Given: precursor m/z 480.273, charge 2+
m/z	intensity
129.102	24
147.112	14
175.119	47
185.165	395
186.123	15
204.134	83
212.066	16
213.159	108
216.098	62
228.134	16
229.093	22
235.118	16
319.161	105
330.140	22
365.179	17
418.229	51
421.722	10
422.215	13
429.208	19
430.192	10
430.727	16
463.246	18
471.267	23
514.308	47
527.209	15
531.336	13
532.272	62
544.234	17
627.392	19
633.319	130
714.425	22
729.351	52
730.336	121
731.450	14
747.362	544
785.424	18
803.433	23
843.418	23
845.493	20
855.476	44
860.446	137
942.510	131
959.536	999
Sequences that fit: {"NNSLSLRR": "possible, 45%", "NNSISLRR": "possible, 45%"}
Measured neutral mass: 958.531 Da
Fragment ions, taking the likeliest candidate:
129.102	24	?
147.112	14	?
175.119	47	y1
185.165	395	?
186.123	15	?
204.134	83	?
212.066	16	b2-NH3
213.159	108	?
216.098	62	?
228.134	16	?
229.093	22	b2
235.118	16	?
319.161	105	?
330.140	22	?
365.179	17	?
418.229	51	?
421.722	10	?
422.215	13	?
429.208	19	b4
430.192	10	?
430.727	16	?
463.246	18	?
471.267	23	parent-H2O^2+
514.308	47	y4-NH3
527.209	15	?
531.336	13	y4
532.272	62	?
544.234	17	?
627.392	19	y5-NH3
633.319	130	?
714.425	22	y6-NH3
729.351	52	?
730.336	121	?
731.450	14	y6
747.362	544	?
785.424	18	b7
803.433	23	?
843.418	23	?
845.493	20	y7
855.476	44	?
860.446	137	?
942.510	131	?
959.536	999	parent

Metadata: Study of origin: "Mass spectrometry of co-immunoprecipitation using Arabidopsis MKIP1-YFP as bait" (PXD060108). Biological source: Arabidopsis thaliana. Experimental condition: strain: Col-0; extract: anti-YFP co-immunoprecipitate. The proteins underwent trypsin digestion. The mass spectrometer used for acquisition was Q Exactive. Where isotope peaks gave a fragment's charge, it was converted to its singly charged m/z.